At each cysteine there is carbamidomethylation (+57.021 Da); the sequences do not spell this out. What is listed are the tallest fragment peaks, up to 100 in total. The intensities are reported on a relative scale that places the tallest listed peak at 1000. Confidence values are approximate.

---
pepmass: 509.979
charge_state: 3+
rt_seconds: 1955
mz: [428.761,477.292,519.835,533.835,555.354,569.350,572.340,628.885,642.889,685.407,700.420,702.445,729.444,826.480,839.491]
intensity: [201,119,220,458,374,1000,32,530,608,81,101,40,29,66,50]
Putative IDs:
#1 RRLYIPGPLAFPK: 0.99
Modified residues: none
Elemental formula: C74H118N20O15
Cleavages seen: 7 of 12
Residues the ladder does not order: R1-I5, P12-K13
Fragment matches: b7++ (428.76) | b8++ (477.29) | b9++ (533.84) | b10++ (569.35) | b4-NH3 (572.34) | b11++ (642.89) | b5-NH3 (685.41) | b5 (702.45) | y7 (729.44) | y8 (826.48) | b7-NH3 (839.49)

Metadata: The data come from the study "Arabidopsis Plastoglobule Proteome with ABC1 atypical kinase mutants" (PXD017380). The biological source of the sample is Arabidopsis thaliana. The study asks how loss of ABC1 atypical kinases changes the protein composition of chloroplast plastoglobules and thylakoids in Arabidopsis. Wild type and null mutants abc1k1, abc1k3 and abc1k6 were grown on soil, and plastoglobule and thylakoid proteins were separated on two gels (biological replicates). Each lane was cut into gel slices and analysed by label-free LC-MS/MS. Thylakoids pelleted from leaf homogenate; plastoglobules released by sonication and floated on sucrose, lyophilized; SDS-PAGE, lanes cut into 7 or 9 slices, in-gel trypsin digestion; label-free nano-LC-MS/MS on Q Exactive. Experimental condition: strain: Col-0; time: 2.5 weeks growth; medium: soil, 16 hour photoperiod. Proteolytic enzyme: trypsin. Measurements were performed with Q Exactive as the instrument.